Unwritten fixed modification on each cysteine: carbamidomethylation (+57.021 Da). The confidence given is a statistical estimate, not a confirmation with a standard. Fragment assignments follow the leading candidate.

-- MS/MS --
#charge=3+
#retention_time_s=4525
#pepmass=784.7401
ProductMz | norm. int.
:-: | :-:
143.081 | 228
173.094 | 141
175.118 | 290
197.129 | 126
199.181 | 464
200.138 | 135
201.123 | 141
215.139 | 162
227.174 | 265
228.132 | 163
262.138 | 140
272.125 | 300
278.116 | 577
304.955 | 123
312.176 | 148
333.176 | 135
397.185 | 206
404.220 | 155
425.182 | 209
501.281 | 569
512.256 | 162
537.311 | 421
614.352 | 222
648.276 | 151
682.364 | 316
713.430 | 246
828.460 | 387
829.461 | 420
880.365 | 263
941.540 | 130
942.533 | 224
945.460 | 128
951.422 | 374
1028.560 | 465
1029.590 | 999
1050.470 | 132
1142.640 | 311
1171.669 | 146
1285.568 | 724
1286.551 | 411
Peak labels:
mz,ion
199.18,a2
951.42,y9
227.17,b2
880.37,y8
404.22,y4
648.28,y6
262.14,y2
333.18,y3
1050.47,y10
Leading candidate: ILTEANHPLVTLVATMDEAADK 0.90
Error: -2.5 ppm; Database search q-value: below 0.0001; Source protein: Succinate--CoA ligase [ADP-forming] subunit beta (sucC, P9WGC5); Observed mass: 2351.198 Da
Likely interfering peptide: GGYFISLDVLPGTAR (2+), giving y1 175.12, b4 425.18, y7 713.43, y9 941.54, y10 1028.56

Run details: Biological source: Mycobacterium tuberculosis. Recorded for this sample: material: cells; medium: Middlebrook 7H9 with OADC; extract: whole-cell lysate, in-gel trypsin digest. Digestion: trypsin. The instrument was Q Exactive.